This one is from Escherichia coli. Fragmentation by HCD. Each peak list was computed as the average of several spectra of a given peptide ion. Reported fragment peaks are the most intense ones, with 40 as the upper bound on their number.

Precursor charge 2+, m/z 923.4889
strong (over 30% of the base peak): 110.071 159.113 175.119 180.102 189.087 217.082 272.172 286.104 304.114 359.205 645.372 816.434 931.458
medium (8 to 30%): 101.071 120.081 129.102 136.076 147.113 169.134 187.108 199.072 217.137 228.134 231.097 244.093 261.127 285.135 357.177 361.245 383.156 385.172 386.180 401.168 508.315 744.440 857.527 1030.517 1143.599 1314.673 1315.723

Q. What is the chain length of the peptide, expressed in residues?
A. Residue count: 17.

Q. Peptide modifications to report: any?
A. Nope.

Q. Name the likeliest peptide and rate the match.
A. {"SESVQSNSAVLVHFTLK": 0.99}

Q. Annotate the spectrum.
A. b2 at 217.082, b3-H2O at 286.104, b3 at 304.114, y5 at 645.372, a2 at 189.087, imm H at 110.071, internal SV-CO at 159.113, y1 at 147.113, b4-H2O at 385.172, y4 at 508.315, imm Q at 101.071, y1-H2O at 129.102, internal HF at 285.135, imm F at 120.081, internal SV at 187.108, y6 at 744.440, y7 at 857.527, y3 at 361.245, internal HFT at 386.180, internal VQ at 228.134, b2-H2O at 199.072

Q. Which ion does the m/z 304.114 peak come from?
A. The m/z 304.114 peak is b3, meaning the first 3 residues (SES), charge 1+.

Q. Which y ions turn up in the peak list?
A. y1, y3, y4, y5, y6 and y7.

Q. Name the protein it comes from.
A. FKBP-type 16 kDa peptidyl-prolyl cis-trans isomerase (fkpB, P0AEM0), residues 2 to 18.